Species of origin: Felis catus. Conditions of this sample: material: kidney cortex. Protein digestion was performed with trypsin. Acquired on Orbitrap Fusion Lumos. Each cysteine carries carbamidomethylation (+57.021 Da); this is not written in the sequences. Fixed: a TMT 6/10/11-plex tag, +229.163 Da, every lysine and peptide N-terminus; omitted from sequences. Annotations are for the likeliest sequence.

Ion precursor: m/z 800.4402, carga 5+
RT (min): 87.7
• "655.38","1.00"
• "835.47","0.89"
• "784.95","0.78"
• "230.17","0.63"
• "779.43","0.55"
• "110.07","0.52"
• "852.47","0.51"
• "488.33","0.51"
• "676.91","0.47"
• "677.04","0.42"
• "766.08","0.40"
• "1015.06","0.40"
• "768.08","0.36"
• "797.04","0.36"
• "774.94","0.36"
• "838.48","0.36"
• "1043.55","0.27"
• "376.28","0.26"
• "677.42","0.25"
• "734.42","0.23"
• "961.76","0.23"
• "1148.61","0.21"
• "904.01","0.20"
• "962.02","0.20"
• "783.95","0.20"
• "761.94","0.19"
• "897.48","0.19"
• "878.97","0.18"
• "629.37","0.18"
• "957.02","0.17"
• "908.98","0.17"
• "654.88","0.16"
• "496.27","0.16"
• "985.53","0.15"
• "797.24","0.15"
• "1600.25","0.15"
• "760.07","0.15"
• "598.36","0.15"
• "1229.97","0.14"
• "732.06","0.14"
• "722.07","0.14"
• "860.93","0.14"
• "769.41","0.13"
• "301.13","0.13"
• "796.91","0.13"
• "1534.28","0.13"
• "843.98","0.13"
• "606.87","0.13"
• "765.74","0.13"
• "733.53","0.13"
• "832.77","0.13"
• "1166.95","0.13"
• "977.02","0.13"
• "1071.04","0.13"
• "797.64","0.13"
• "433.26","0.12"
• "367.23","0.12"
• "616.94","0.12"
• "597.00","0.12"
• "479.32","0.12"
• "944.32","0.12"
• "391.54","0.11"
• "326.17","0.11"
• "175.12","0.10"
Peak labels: 376.28 is y1, 733.53 is y2, 488.33 is y4^2, 676.91 is y7^2, 734.42 is y8^2, 784.95 is y9^2, 835.47 is y10^2, 904.01 is y11^2, 985.53 is y12^2, 765.74 is y15^3, 367.23 is b1, 496.27 is b2, 655.38 is b7^2, 783.95 is b10^2, 852.47 is b11^2, 1015.06 is b14^2, 677.04 is b14^3, 479.32 is y4-H2O^2, 977.02 is y12-NH3^2, 774.94 is b10-H2O^2, 797.04 is precursor-NH3^5, 301.13 is int. YH, 326.17 is int. PID, 110.07 is imm H, 230.17 is cleaved tag, 797.24 is precursor-NH3^5 iso1
Likeliest peptide: HEVLKEN(deam)GVTHPIDYHTTDYVDEIKK
Est. probability: 80%